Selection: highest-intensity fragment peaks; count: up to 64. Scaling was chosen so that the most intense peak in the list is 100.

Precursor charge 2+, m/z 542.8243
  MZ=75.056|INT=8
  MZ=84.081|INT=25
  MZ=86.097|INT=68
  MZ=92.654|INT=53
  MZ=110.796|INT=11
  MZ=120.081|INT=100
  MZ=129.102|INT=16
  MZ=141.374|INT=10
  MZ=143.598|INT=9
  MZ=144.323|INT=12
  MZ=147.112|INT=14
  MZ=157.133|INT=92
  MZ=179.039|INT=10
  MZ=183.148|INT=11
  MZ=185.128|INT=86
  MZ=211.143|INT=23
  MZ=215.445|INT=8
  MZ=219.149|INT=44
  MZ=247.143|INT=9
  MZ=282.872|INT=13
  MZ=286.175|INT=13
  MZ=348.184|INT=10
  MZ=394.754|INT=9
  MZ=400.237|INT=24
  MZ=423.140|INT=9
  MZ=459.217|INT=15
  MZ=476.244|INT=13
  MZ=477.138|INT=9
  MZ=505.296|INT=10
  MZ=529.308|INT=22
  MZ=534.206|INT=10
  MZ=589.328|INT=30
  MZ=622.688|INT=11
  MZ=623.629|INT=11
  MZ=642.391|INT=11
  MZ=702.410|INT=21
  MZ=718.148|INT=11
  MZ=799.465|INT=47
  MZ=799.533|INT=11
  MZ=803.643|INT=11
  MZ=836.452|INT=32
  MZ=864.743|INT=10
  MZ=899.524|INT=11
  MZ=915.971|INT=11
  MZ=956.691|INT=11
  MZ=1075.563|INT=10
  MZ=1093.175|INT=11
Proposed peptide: AITPLIQSNK [almost certain]
Modified residues: none
Formula: C48H85N13O15
Mass error: +4.8 ppm
Backbone bonds with an ion: 7 of 9
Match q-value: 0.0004
Residues the ladder does not order: A1-I2, S8-N9
Assignments:
  MZ=75.056|INT=8 n/a
  MZ=84.081|INT=25 imm K-NH3
  MZ=86.097|INT=68 imm L/I
  MZ=92.654|INT=53 n/a
  MZ=110.796|INT=11 n/a
  MZ=120.081|INT=100 n/a
  MZ=129.102|INT=16 y1-H2O
  MZ=141.374|INT=10 n/a
  MZ=143.598|INT=9 n/a
  MZ=144.323|INT=12 n/a
  MZ=147.112|INT=14 y1
  MZ=157.133|INT=92 a2
  MZ=179.039|INT=10 n/a
  MZ=183.148|INT=11 int. PL-CO
  MZ=185.128|INT=86 b2
  MZ=211.143|INT=23 int. PL
  MZ=215.445|INT=8 n/a
  MZ=219.149|INT=44 n/a
  MZ=247.143|INT=9 n/a
  MZ=282.872|INT=13 n/a
  MZ=286.175|INT=13 b3
  MZ=348.184|INT=10 y3
  MZ=394.754|INT=9 n/a
  MZ=400.237|INT=24 y7++
  MZ=423.140|INT=9 n/a
  MZ=459.217|INT=15 y4-NH3
  MZ=476.244|INT=13 y4
  MZ=477.138|INT=9 n/a
  MZ=505.296|INT=10 n/a
  MZ=529.308|INT=22 n/a
  MZ=534.206|INT=10 n/a
  MZ=589.328|INT=30 y5
  MZ=622.688|INT=11 n/a
  MZ=623.629|INT=11 n/a
  MZ=642.391|INT=11 n/a
  MZ=702.410|INT=21 y6
  MZ=718.148|INT=11 n/a
  MZ=799.465|INT=47 y7
  MZ=799.533|INT=11 n/a
  MZ=803.643|INT=11 n/a
  MZ=836.452|INT=32 n/a
  MZ=864.743|INT=10 n/a
  MZ=899.524|INT=11 n/a
  MZ=915.971|INT=11 n/a
  MZ=956.691|INT=11 n/a
  MZ=1075.563|INT=10 n/a
  MZ=1093.175|INT=11 n/a

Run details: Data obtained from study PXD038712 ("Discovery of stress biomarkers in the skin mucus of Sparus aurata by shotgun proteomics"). Sampled organism(s): Sparus aurata. Digestion: trypsin. Acquisition was done on Q Exactive.